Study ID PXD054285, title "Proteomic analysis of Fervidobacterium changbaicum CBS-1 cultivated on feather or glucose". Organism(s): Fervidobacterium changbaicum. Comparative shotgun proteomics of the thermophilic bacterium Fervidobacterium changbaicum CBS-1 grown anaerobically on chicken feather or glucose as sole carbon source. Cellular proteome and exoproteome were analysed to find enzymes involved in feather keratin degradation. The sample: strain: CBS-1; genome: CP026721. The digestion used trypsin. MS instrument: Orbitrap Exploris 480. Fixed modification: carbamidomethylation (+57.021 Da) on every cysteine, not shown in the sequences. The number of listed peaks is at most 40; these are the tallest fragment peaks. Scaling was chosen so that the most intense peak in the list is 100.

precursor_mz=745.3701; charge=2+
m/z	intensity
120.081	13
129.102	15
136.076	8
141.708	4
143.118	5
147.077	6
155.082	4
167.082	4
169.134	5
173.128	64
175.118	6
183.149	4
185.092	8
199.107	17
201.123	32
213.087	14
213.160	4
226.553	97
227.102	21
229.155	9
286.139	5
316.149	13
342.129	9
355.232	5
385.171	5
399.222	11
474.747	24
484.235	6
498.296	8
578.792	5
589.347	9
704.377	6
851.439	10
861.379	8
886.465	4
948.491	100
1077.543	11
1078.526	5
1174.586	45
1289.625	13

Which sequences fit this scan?
TVDPEPFDRPFGL
Est. probability: 99%

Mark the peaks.
imm. F (120.081) | a2 (173.128) | internal DP-CO (185.092) | internal PE-CO (199.107) | b2 (201.123) | internal DP (213.087) | internal PE (227.102) | b3 (316.149) | internal DPE (342.129) | y8²⁺ (474.747) | y10-H2O²⁺ (578.792) | y5 (589.347) | y6 (704.377) | y7 (851.439) | y8 (948.491) | y9 (1077.543) | y10 (1174.586) | y11 (1289.625)

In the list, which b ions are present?
b2 and b3.

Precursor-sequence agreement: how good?
+0.5 ppm, based on a calculated m/z of 745.3697.

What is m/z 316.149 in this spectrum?
m/z 316.149 is b3: the first 3 residues (TVD), charge 1+.

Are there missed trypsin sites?
Count: 0.